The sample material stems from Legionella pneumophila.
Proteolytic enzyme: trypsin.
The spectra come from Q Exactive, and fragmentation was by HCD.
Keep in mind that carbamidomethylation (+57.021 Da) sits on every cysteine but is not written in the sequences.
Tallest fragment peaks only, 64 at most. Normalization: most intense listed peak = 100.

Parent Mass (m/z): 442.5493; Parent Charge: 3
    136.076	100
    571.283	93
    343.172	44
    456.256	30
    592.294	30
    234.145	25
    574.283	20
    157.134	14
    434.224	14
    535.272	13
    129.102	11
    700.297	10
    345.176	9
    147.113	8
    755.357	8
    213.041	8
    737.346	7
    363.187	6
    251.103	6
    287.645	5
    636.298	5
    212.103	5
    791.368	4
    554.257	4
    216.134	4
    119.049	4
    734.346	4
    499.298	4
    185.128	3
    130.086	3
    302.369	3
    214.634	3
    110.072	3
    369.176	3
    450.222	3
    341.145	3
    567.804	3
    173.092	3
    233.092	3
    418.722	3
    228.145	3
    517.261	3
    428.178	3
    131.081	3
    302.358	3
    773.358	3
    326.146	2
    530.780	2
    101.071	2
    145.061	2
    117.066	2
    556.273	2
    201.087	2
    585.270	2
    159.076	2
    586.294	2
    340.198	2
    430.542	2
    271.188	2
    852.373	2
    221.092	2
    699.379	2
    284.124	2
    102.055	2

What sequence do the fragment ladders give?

At charge 3+, a precursor m/z of 442.5493 gives a neutral mass of 1324.626 Da.

y fragments, read from the C-terminus, starting with one water and one proton (19.018):
y1 147.113: +128.095 = K
y2 234.145: +87.032 = S
y3 363.187: +129.042 = E
y4 434.224: +71.037 = A
y5 535.272: +101.048 = T
y6 592.294: +57.022 = G
y7 755.357: +163.063 = Y
The last y ion falls 570.28 short of MH+, which corresponds to a gap, not read here

With a proton (1.007) as the starting point, the b ladder from the N-terminus reads:
b2 228.145: +227.138 = perhaps A + R, or L/I + N, or Q + V (order unknown)
b3 343.172: +115.027 = D
b4 456.256: +113.084 = L/I
b5 571.283: +115.027 = D
b6 734.346: +163.063 = Y
b7 791.368: +57.022 = G

So far the sequence reads [gap 227.138]DLDYGTAESK, with masses in place of the unread parts. Each L may be isoleucine.

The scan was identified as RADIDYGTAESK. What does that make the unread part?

227.138: RA, 227.138 by calculation
Its calculated mass is 1324.626 Da, and the precursor gives 1324.626.

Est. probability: 0.99
Peaks accounted for:
147.113 → y1
234.145 → y2
363.187 → y3
434.224 → y4
535.272 → y5
592.294 → y6
755.357 → y7
585.270 → y11^2+
228.145 → b2
343.172 → b3
456.256 → b4
571.283 → b5
734.346 → b6
791.368 → b7
129.102 → y1-18
130.086 → y1-17
216.134 → y2-18
345.176 → y3-18
173.092 → y3-18^2+
517.261 → y5-18
574.283 → y6-18
287.645 → y6-18^2+
737.346 → y7-18
369.176 → y7-18^2+
852.373 → y8-18
326.146 → b3-17
554.257 → b5-17
773.358 → b7-18
131.081 → internal GT-28
159.076 → internal GT
201.087 → internal AE
221.092 → internal YG
102.055 → immonium E
136.076 → immonium Y